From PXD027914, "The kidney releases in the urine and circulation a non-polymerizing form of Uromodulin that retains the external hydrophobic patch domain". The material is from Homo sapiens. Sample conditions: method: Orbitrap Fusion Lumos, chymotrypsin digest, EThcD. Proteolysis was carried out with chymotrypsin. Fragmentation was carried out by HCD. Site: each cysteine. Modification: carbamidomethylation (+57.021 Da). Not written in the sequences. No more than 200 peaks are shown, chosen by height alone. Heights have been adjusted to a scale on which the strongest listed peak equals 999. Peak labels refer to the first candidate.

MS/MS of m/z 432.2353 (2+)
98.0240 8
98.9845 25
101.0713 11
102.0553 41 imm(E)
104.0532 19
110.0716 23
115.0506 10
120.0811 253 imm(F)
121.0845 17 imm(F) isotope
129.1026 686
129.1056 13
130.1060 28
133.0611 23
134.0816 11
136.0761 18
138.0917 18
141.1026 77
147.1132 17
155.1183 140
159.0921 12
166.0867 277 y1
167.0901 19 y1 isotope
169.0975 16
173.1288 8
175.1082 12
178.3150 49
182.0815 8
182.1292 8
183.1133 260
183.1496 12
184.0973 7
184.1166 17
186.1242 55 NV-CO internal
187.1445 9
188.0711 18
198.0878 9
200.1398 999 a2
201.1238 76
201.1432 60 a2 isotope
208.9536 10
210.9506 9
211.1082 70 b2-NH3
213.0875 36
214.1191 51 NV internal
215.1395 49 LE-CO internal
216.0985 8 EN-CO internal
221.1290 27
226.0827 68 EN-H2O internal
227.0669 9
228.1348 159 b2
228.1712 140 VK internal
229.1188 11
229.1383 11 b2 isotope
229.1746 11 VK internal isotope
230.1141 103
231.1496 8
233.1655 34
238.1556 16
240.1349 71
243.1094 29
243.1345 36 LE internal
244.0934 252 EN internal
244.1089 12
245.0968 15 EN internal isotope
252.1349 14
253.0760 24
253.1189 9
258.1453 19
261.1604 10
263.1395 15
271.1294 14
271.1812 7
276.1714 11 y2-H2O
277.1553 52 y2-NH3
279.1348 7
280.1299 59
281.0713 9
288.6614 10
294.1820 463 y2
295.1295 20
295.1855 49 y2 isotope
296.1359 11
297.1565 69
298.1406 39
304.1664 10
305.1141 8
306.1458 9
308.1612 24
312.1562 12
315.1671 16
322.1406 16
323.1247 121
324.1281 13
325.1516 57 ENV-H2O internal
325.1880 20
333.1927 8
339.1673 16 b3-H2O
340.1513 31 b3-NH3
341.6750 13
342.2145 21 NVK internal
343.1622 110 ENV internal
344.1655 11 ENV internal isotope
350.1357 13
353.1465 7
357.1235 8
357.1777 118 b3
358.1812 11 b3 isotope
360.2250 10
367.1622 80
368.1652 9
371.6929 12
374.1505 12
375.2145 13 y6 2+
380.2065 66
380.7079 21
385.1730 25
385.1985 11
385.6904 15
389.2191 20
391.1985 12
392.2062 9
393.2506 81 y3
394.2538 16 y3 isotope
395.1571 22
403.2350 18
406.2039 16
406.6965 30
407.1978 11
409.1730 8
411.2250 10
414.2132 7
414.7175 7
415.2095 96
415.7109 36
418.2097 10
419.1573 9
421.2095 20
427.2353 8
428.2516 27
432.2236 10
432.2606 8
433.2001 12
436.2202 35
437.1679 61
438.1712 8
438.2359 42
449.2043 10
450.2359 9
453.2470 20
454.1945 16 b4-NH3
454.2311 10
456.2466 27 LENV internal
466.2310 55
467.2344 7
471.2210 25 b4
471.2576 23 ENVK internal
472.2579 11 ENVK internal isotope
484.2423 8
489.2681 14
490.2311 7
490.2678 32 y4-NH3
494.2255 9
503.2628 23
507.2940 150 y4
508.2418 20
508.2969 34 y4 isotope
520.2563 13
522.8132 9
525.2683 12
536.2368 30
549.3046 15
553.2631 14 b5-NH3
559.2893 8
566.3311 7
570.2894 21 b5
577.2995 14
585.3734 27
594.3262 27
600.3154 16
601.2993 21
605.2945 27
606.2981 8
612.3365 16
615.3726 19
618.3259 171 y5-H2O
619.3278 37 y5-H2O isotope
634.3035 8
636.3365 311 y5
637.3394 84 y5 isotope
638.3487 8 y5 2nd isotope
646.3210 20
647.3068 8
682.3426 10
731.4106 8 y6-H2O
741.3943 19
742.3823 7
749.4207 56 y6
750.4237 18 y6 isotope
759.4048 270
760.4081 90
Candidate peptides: {"NLENVKF": "99%"}
Mods: none
Elemental formula: C39H62N10O12
Calculated mass: 862.4549 Da
Precursor error: +1.4 ppm
Bond coverage: 6 of 6
Protein match: Histamine N-methyltransferase (HNMT, P50135)
Residues: 107-113
Residues the ladder does not order: none